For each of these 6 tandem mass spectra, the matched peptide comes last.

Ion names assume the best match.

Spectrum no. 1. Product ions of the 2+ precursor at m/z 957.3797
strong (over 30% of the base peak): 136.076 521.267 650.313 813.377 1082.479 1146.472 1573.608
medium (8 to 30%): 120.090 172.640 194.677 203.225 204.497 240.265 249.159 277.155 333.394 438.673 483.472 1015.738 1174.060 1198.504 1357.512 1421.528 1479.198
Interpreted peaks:
521.267,y(5)
650.313,y(6)
813.377,y(7)
1146.472,y(10)
1421.528,y(12)
277.155,b(2)
1082.479,y(10)-CH4SO
1573.608,y(14)-CH4SO
249.159,a(2)
136.076,imm(Y)
Leading candidate: LYSEC(cam)DGM(ox)EYESSATR (90%)
Precursor error: -0.3 ppm
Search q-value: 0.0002
Neutral mass: 1912.745 Da
Order not shown by the fragments: L1-Y2, S3-E4, C5-D6, G7-E9, S12-R16

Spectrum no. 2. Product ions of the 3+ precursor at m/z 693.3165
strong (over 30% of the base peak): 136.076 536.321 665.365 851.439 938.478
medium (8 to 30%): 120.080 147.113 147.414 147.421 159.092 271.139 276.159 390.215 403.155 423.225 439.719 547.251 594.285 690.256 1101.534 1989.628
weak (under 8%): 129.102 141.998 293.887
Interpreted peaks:
536.321,y(4)
665.365,y(5)
851.439,y(6)
938.478,y(7)
1101.534,y(8)
690.256,b(6)
120.080,imm(F)
136.076,imm(Y)
159.092,imm(W)
Leading candidate: DSKDEDVSTYSWEFLTR (90%)
Precursor error: +0.0 ppm
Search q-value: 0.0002
Neutral mass: 2076.928 Da
Order not shown by the fragments: D1-D6, V7-T9, F14-R17

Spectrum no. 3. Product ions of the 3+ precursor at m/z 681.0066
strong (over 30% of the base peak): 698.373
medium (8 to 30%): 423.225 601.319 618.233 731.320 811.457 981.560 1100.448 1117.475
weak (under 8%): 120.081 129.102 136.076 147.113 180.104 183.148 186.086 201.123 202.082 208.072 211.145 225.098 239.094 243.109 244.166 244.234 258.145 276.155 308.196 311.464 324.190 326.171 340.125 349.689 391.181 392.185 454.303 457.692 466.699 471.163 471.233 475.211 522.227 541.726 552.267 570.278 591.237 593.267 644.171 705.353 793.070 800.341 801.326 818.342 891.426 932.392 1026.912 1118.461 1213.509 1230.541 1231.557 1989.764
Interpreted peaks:
147.113,y(1)
276.155,y(2)
391.181,y(3)
601.319,y(5)
698.373,y(6)
349.689,y(6)^2+
811.457,y(7)
981.560,y(9)
225.098,b(2)
340.125,b(3)
471.163,b(4)
618.233,b(5)
731.320,b(6)
818.342,b(7)
932.392,b(8)
466.699,b(8)^2+
1117.475,b(10)
1230.541,b(11)
129.102,y(1)-H2O
258.145,y(2)-H2O
800.341,b(7)-H2O
457.692,b(8)-H2O^2+
1100.448,b(10)-NH3
183.148,int LP-CO
186.086,int QG
201.123,int LS
202.082,int SN
211.145,int LP
243.109,int NQ
308.196,int LPP
326.171,int PID
423.225,int PPID
552.267,int PPIDE
120.081,imm(F)
Leading candidate: SHDMFLSNQGLLPPIDEK (99%)
Precursor error: -0.3 ppm
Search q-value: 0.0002
Neutral mass: 2039.998 Da
Order not shown by the fragments: S1-H2, P14-I15

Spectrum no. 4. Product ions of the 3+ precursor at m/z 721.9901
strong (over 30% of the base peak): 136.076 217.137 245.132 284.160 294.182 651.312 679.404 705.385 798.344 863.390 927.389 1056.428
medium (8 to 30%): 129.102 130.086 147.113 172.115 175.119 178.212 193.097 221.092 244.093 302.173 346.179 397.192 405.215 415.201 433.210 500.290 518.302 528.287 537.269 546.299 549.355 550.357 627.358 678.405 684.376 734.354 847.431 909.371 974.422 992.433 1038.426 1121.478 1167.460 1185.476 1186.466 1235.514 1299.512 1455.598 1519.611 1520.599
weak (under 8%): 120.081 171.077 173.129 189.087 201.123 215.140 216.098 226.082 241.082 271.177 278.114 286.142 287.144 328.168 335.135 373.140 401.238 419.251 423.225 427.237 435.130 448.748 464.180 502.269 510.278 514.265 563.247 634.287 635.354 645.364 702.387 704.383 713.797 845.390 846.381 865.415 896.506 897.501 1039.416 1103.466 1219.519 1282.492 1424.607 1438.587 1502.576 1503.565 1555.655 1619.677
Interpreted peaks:
147.113,y(1)
294.182,y(2)
423.225,y(3)
537.269,y(4)
651.312,y(5)
798.344,y(6)
927.389,y(7)
1056.428,y(8)
1185.476,y(9)
1299.512,y(10)
1519.611,y(12)
245.132,b(2)
346.179,b(3)
433.210,b(4)
546.299,b(5)
645.364,b(6)
702.387,b(7)
129.102,y(1)-H2O
130.086,y(1)-NH3
405.215,y(3)-H2O
634.287,y(5)-NH3
863.390,y(7)-CH4SO
909.371,y(7)-H2O
992.433,y(8)-CH4SO
1038.426,y(8)-H2O
1039.416,y(8)-NH3
1121.478,y(9)-CH4SO
1167.460,y(9)-H2O
1235.514,y(10)-CH4SO
1282.492,y(10)-NH3
1455.598,y(12)-CH4SO
1502.576,y(12)-NH3
328.168,b(3)-H2O
415.201,b(4)-H2O
528.287,b(5)-H2O
627.358,b(6)-H2O
684.376,b(7)-H2O
847.431,b(8)-H2O
217.137,a(2)
518.302,a(5)
171.077,int TS-H2O
173.129,int SI-CO
189.087,int TS
193.097,int GY-CO
201.123,int SI
215.140,int LT
216.098,int NE-CO
221.092,int GY
226.082,int NE-H2O
244.093,int NE
278.114,int YN
284.160,int LTS-H2O
302.173,int LTS
335.135,int GYN
401.238,int TSIV
464.180,int GYNE
120.081,imm(F)
136.076,imm(Y)
Leading candidate: MLTSIVGYNEEEM(ox)NNEFK (99%)
Precursor error: -0.7 ppm
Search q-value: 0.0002
Neutral mass: 2162.948 Da
Order not shown by the fragments: M1-L2

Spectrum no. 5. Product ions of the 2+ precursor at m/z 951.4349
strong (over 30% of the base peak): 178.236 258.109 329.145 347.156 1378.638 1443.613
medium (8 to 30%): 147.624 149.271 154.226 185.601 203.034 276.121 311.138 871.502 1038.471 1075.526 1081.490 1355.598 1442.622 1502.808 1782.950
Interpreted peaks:
1038.471,y(9)
1355.598,y(12)
1442.622,y(13)
276.121,b(3)
347.156,b(4)
1075.526,y(10)-CH4SO
1378.638,y(13)-CH4SO
258.109,b(3)-H2O
329.145,b(4)-H2O
Leading candidate: SSTAISTDTGTLTENM(ox)EK (90%)
Precursor error: -1.0 ppm
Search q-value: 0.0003
Neutral mass: 1900.855 Da
Order not shown by the fragments: S1-T3, T7-T9, G10-K18

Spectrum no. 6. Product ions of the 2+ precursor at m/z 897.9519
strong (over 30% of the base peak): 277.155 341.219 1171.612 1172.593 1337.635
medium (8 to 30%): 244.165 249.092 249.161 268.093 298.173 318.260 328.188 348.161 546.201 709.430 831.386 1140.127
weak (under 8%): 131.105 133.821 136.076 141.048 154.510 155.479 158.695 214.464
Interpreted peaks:
244.165,y(2)
341.219,y(3)
709.430,y(7)
1171.612,y(11)
277.155,b(2)
249.161,a(2)
249.092,int TM(ox)
348.161,int VTM(ox)
136.076,imm(Y)
Leading candidate: LYVTM(ox)PSDYPSLAPPK (90%)
Precursor error: -1.0 ppm
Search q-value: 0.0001
Neutral mass: 1793.889 Da
Order not shown by the fragments: L1-Y2, V3-M5, P6-Y9, P10-A13, P15-K16

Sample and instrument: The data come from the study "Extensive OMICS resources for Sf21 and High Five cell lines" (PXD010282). Species in the dataset: Spodoptera frugiperda and Trichoplusia ni. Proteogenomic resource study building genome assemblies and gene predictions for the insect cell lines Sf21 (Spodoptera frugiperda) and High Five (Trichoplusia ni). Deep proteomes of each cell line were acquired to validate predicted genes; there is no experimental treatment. Proteins were digested with trypsin. These are deconvoluted peaks, so an ion of higher charge, the precursor included, can appear at its 1+ m/z.